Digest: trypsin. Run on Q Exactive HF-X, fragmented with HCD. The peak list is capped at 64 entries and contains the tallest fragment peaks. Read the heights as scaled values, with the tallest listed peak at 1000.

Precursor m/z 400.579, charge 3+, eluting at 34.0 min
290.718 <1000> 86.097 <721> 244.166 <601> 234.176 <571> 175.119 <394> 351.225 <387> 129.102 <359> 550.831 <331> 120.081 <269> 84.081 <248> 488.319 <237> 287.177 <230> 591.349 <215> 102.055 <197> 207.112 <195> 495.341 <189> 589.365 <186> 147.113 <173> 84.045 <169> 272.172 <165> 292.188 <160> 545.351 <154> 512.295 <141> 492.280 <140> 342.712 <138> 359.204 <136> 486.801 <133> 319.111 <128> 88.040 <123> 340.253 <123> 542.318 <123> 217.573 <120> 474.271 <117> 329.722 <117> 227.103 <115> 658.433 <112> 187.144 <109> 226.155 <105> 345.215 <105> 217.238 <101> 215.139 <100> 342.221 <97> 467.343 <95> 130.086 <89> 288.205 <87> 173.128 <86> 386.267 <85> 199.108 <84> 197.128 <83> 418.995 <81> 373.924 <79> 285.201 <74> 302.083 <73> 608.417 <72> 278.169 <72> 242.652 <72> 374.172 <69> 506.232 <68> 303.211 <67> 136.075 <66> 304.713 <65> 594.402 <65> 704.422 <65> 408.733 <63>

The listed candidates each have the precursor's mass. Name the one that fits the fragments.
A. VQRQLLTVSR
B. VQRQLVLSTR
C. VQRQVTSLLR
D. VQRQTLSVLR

VQRQVTSLLR, labeled C. Tally of matched b and y ions: 4 for A, 4 for B, 7 for C and 5 for D.

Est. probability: 99%
Marked peaks:
mz,ion
84.05,imm Q-NH3
86.10,imm L/I
175.12,y1
288.21,y2
486.80,y8++
488.32,y4
512.30,b4
542.32,y9-NH3++
550.83,y9++
589.37,y5